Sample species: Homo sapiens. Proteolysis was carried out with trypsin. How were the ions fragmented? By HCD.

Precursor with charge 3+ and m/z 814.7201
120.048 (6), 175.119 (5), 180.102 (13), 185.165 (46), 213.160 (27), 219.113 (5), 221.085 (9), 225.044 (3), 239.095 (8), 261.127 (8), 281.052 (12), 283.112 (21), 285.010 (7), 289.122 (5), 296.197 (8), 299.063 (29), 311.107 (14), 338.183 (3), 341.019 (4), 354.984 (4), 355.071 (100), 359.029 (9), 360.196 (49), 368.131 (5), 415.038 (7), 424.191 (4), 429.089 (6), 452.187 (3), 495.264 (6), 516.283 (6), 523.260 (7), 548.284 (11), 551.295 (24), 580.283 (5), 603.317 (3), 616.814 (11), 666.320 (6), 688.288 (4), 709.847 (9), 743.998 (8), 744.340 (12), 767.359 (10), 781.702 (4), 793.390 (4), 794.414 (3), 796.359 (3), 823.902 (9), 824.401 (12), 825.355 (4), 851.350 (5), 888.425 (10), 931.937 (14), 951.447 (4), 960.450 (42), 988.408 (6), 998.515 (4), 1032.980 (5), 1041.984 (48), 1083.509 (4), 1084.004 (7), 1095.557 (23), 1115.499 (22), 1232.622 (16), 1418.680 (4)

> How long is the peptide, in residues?
21 residues in total.

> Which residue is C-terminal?
Arginine (R)

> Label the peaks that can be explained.
y1 +R: 175.119
y2 +Y: 338.183
y4 +NV: 551.295
y5 +D: 666.320
y6 +K: 794.414
y8 +GF: 998.515
y9 +P: 1095.557
y9^2: 548.284
y10 +H: 1232.622
y10^2: 616.814
y12 +AD: 1418.680
y12^2: 709.847
y13^2 +D: 767.359
y14^2 +L: 823.902
y15^2 +E: 888.425
y16^2 +S: 931.937
y17^2 +G: 960.450
y18^2 +Y: 1041.984
y19^2 +M(ox): 1115.499
y19^3: 743.998
y20^3 +L: 781.702
b2 +VL: 213.160
b3 +M(ox): 360.196
b4 +Y: 523.260
b5 +G: 580.283
b7 +SE: 796.359
y17-18^2: 951.447
y18-18^2: 1032.980
b3-64: 296.197
b5-64: 516.283
b6-64: 603.317
a2: 185.165
a4: 495.264
parent-64^3: 793.390
int LM(ox): 261.127
int M(ox)Y-28: 283.112
int M(ox)Y: 311.107
int M(ox)YG: 368.131
int LM(ox)Y: 424.191
y14^2 iso1: 824.401

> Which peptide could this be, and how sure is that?
VLM(ox)YGSELDADHPGFKDNVYR (confidence 99%)